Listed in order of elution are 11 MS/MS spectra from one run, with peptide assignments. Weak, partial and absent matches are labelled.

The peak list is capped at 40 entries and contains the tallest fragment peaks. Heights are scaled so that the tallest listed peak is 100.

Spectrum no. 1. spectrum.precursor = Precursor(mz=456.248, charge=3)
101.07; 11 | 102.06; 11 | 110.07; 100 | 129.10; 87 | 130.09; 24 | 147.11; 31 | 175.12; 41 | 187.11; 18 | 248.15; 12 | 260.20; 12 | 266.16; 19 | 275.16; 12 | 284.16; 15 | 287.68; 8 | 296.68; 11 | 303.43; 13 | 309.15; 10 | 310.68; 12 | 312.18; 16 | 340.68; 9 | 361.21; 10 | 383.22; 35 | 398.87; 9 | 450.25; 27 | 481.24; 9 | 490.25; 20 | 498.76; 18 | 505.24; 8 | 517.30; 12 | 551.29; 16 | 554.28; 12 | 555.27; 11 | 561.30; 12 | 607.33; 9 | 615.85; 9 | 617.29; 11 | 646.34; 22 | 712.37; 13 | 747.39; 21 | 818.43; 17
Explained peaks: 101.07: Q immonium, 102.06: E immonium, 110.07: H immonium, 129.10: y1-H2O, 130.09: y1-NH3, 147.11: y1, 248.15: b2-H2O, 260.20: y2, 266.16: b2, 275.16: b4²⁺, 284.16: int(PK[Carboxymethyl]), 310.68: b5²⁺, 361.21: b6²⁺, 450.25: parent-H2O³⁺, 481.24: b8-H2O²⁺, 490.25: b8²⁺, 517.30: y4, 551.29: y9²⁺, 554.28: b9²⁺, 646.34: y5, 747.39: y6, 818.43: y7
Call: HKPK[Carboxymethyl]ATEEQLK
Probability correct: 75%
Alternatives: anything else, probability 25%

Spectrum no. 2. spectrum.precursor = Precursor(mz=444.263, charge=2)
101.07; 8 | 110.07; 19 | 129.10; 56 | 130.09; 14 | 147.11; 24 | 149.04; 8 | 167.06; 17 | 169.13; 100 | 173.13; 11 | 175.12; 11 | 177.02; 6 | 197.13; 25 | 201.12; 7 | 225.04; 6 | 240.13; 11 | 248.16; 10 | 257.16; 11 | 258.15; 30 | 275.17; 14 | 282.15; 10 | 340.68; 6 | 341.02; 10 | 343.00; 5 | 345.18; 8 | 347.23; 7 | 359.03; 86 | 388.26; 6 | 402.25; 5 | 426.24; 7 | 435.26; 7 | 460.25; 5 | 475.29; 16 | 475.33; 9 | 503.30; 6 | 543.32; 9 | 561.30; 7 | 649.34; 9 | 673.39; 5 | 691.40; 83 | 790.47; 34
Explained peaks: 129.10: y1-H2O, 130.09: y1-NH3, 147.11: y1, 169.13: a2, 173.13: int(VT-CO), 197.13: b2, 201.12: int(VT), 240.13: int(EK-H2O), 248.16: y2, 258.15: int(EK), 345.18: int(SEK), 347.23: y3, 435.26: parent-H2O²⁺, 475.33: y4, 673.39: y6-H2O, 691.40: y6, 790.47: y7
Call: PVSEKVTK
Probability correct: 99%

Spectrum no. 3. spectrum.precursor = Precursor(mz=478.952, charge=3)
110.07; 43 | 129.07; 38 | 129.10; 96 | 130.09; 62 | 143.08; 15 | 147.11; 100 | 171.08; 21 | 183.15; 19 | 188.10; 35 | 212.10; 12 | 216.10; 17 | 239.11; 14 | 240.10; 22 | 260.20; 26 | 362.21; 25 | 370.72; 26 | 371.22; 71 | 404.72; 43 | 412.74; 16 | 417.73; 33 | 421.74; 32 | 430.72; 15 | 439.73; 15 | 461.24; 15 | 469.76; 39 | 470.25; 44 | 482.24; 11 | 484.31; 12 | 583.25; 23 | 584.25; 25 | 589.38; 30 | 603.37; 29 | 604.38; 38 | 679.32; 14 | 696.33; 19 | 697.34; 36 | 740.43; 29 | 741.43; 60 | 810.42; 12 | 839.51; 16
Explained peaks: 110.07: H immonium, 129.10: y1-H2O, 130.09: y1-NH3, 147.11: y1, 240.10: b2-H2O, 362.21: y6-NH3²⁺, 484.31: y8²⁺, 589.38: y10²⁺, 740.43: y6, 839.51: y7
Call: EQPLKVSK[Carbamidomethyl]ALHK
Probability correct: 20%
Alternatives: EQPLKVSKALH[Carbamidomethyl]K, probability 15%; anything else, probability 65%
The peaks do not settle the modification site.

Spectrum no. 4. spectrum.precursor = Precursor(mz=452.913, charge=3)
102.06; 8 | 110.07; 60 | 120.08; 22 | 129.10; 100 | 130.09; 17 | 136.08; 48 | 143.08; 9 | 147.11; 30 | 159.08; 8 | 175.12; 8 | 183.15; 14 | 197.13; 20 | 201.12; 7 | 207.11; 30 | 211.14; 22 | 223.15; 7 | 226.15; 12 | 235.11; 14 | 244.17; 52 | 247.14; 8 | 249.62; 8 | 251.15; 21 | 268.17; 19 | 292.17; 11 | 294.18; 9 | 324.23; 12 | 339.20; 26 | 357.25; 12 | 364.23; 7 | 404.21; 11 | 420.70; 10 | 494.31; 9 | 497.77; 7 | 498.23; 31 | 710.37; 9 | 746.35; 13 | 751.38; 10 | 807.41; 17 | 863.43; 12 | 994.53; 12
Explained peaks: 110.07: H immonium, 129.10: y1-H2O, 130.09: y1-NH3, 136.08: Y immonium, 147.11: y1, 226.15: y2-H2O, 244.17: y2, 292.17: b2, 357.25: y3, 364.23: int(LHL), 494.31: y4, 497.77: y9²⁺, 863.43: b8, 994.53: y9
Call: KYAS[Formyl]SANLHLPK
Probability correct: 45%
Alternatives: KYASS[Formyl]ANLHLPK, probability 40%; anything else, probability 15%
The peaks do not settle the modification site.

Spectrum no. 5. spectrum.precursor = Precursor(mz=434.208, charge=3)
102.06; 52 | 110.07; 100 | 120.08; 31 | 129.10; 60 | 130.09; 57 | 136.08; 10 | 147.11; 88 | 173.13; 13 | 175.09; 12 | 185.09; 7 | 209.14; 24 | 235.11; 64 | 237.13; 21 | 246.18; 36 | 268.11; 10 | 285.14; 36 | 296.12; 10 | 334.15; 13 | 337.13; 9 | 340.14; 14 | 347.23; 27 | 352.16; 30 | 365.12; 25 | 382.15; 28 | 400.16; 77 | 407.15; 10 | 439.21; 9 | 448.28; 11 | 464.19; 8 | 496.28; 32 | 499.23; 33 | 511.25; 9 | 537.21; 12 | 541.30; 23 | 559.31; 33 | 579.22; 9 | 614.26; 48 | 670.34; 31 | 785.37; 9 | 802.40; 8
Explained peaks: nothing assigned
Call: no peptide assigned

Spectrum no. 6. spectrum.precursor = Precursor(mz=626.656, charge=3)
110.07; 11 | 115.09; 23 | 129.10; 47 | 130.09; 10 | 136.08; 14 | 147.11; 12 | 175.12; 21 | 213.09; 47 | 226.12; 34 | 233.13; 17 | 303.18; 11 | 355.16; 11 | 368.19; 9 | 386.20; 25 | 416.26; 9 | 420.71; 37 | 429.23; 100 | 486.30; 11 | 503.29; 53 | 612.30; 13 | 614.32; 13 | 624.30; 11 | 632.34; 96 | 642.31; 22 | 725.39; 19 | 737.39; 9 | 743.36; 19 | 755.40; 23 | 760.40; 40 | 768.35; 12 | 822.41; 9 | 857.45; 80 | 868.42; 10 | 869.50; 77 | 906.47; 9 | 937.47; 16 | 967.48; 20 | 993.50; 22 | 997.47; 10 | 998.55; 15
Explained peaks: 136.08: Y immonium, 175.12: y1, 213.09: int(PD), 226.12: int(PQ), 303.18: y2, 355.16: int(PQE), 416.26: y3, 420.71: y7-NH3²⁺, 429.23: y7²⁺, 503.29: y4, 614.32: y5-H2O, 632.34: y5, 743.36: y6-NH3, 760.40: y6, 857.45: y7
Call: LYK[Hex]ELPDPQESIQR
Probability correct: 85%
Alternatives: anything else, probability 15%

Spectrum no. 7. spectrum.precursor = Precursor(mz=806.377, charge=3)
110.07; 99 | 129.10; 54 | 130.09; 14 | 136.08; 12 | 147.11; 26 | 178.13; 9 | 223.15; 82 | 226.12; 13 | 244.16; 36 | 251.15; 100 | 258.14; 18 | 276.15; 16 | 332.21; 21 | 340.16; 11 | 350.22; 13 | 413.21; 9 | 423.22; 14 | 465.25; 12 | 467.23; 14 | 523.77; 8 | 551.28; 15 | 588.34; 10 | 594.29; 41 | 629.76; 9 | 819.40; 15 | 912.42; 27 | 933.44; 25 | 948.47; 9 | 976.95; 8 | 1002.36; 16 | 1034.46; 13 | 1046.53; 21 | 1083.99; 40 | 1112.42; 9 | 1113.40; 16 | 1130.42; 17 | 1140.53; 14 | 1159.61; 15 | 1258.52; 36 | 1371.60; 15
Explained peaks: 110.07: H immonium, 129.10: y1-H2O, 130.09: y1-NH3, 147.11: y1, 223.15: a2, 226.12: int(PQ), 251.15: b2, 258.14: y2-H2O, 276.15: y2, 332.21: b3-H2O, 340.16: int(PQN), 350.22: b3, 423.22: y3, 465.25: b4, 467.23: b8²⁺, 523.77: b9²⁺, 551.28: y4, 594.29: b5, 629.76: y9²⁺, 819.40: b7, 912.42: y14²⁺, 933.44: b8, 976.95: y15²⁺, 1002.36: y7, 1034.46: y16²⁺, 1046.53: b9, 1083.99: y17²⁺, 1112.42: y8-H2O, 1113.40: y8-NH3, 1130.42: y8, 1140.53: y18²⁺, 1159.61: b10, 1258.52: y9, 1371.60: y10
Call: HLVDEPQNLIKQNC[Cysteinyl]DQFEK
Probability correct: 85%
Alternatives: anything else, probability 15%

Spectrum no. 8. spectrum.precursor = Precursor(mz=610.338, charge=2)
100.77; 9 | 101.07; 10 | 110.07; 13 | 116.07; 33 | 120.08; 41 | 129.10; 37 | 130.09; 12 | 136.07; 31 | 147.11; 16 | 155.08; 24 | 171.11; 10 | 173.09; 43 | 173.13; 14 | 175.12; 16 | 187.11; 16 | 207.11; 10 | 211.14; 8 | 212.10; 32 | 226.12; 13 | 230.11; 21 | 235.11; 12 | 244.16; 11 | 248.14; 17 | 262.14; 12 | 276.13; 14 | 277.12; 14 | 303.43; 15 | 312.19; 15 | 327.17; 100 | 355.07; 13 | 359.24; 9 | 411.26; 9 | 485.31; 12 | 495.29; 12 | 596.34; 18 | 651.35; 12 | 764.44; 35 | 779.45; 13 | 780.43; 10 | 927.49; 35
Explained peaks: 101.07: Q immonium, 116.07: y1, 155.08: y2-H2O, 171.11: a2, 173.09: y2, 212.10: y3-H2O, 230.11: y3, 312.19: b3, 327.17: y4, 411.26: b4, 495.29: int(PIVGQ), 596.34: b6, 780.43: b8
Call: TPIVGQPSIPGGP
Probability correct: 99%

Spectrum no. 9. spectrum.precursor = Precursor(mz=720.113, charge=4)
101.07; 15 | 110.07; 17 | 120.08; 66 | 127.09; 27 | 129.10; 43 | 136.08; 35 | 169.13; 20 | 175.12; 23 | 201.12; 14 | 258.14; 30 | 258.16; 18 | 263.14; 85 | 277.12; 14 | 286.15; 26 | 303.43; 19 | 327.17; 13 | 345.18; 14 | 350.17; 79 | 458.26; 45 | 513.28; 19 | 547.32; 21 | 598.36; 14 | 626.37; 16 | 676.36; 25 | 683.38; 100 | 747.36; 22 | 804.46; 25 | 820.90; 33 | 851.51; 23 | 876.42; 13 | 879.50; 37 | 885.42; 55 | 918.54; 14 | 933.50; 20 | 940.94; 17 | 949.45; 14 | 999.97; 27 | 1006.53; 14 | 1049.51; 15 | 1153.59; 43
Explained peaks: 101.07: Q immonium, 120.08: b2-NH3²⁺, 175.12: y1, 201.12: int(VT), 258.14: int(EK), 277.12: int(EF), 513.28: b4, 547.32: y5, 598.36: a5, 626.37: b5, 676.36: y6, 683.38: b6, 747.36: y12²⁺, 804.46: y7, 820.90: y13²⁺, 851.51: a8, 876.42: y14-H2O²⁺, 879.50: b8, 885.42: y14²⁺, 933.50: y8, 940.94: y15-NH3²⁺, 949.45: y15²⁺, 999.97: y16²⁺, 1049.51: y17²⁺
Call: VREQLGPVTQEFW[Dioxidation]DNLEKETASLR
Probability correct: 85%
Alternatives: anything else, probability 15%

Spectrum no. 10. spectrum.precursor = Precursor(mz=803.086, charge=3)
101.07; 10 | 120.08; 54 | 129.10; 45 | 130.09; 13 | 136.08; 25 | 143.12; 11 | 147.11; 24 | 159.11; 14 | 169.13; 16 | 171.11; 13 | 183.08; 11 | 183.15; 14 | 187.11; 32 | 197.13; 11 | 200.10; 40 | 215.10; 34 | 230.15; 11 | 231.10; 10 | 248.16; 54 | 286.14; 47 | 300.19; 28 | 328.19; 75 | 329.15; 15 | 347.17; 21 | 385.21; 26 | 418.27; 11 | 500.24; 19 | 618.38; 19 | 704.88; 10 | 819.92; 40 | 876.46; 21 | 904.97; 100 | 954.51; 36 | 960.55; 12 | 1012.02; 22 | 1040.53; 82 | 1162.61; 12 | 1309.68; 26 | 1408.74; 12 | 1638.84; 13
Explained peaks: 120.08: F immonium, 129.10: y1-H2O, 130.09: y1-NH3, 143.12: int(LG-CO), 147.11: y1, 171.11: int(LG), 187.11: a2, 215.10: b2, 230.15: y2-H2O, 231.10: int(TE), 248.16: y2, 286.14: int(LGD), 300.19: a3, 328.19: b3, 329.15: int(GDVG), 385.21: b4, 418.27: y4, 500.24: b5, 618.38: y6, 704.88: y13²⁺, 819.92: y15²⁺, 876.46: y16²⁺, 904.97: y17²⁺, 954.51: y18²⁺, 960.55: y9, 1012.02: y19²⁺, 1040.53: y20²⁺, 1162.61: y11, 1309.68: y12, 1408.74: y13, 1638.84: y15
Call: [Formyl]-SVLGDVGITEVFSDRADLSGITK
Probability correct: 75%
Alternatives: S[Formyl]VLGDVGITEVFSDRADLSGITK, probability 10%
The peaks do not settle the modification site.

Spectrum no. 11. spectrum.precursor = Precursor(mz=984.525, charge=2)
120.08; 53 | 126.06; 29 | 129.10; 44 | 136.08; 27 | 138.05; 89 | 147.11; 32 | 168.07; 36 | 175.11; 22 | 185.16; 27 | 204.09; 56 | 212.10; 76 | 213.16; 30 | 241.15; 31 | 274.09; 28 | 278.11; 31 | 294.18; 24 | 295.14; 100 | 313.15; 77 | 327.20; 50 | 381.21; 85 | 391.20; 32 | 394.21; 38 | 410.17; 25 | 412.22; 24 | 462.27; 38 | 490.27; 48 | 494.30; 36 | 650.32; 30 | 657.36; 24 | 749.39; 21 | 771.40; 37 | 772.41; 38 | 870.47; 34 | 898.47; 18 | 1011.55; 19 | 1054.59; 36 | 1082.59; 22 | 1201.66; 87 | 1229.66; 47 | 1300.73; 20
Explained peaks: nothing assigned
Call: not identified

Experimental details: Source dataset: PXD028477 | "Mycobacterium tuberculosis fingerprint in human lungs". The study's record names Homo sapiens and Mycobacterium tuberculosis H37Rv. Conditions of this sample: material: exhaled breath condensate; extract: total protein, trypsin digest. For digestion, trypsin was used. The peptides were measured on Q Exactive HF-X.